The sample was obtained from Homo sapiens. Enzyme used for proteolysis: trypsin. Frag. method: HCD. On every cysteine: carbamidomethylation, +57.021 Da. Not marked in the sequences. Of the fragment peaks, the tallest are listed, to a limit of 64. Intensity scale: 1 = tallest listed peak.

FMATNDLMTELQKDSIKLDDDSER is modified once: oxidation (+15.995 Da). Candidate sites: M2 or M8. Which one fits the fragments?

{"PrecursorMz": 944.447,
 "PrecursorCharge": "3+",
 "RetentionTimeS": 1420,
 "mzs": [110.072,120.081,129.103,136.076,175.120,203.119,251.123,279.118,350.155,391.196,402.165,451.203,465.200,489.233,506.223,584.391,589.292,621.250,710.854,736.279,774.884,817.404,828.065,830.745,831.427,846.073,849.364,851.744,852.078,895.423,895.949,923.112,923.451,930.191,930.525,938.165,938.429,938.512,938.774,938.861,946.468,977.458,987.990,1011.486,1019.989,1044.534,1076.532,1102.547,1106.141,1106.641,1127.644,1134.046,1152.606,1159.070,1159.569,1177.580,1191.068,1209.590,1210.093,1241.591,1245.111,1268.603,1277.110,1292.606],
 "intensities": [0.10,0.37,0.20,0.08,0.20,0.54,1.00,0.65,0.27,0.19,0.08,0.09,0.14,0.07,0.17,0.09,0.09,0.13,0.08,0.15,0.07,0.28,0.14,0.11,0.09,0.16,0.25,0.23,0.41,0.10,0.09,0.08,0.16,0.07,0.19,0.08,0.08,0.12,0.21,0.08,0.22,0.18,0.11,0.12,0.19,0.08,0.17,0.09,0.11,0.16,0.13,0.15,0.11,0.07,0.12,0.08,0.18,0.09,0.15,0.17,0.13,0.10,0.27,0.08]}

The modified residue is M8: FMATNDLM[Oxidation]TELQKDSIKLDDDSER. Localization to M8 is in line with b2 at 279.118, b3 at 350.155 and y22²⁺ at 1277.110; localization to M2 is not.

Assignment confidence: high, 99%
Fragment annotation:
- y1, 175.120
- y3, 391.196
- y4, 506.223
- y5, 621.250
- y6, 736.279
- y7, 849.364
- y8, 977.458
- y8²⁺, 489.233
- y10, 1177.580
- y10²⁺, 589.292
- y11, 1292.606
- y12²⁺, 710.854
- y13²⁺, 774.884
- y14²⁺, 831.427
- y15²⁺, 895.949
- y16²⁺, 946.468
- y17²⁺, 1019.989
- y18²⁺, 1076.532
- y19²⁺, 1134.046
- y20²⁺, 1191.068
- y21²⁺, 1241.591
- y21³⁺, 828.065
- y22²⁺, 1277.110
- y22³⁺, 851.744
- y23³⁺, 895.423
- b2, 279.118
- b3, 350.155
- b4, 451.203
- y10-H2O, 1159.569
- y17-CH4SO²⁺, 987.990
- y18-CH4SO²⁺, 1044.534
- y20-CH4SO²⁺, 1159.070
- y21-CH4SO²⁺, 1209.590
- y22-CH4SO²⁺, 1245.111
- y22-NH3²⁺, 1268.603
- a2, 251.123
- precursor-CH4SO³⁺, 923.112
- precursor-NH3³⁺, 938.774
- ATND internal, 402.165
- imm. F, 120.081
- y22³⁺+i, 852.078
- precursor-CH4SO³⁺+i, 923.451
- y21-CH4SO²⁺+i, 1210.093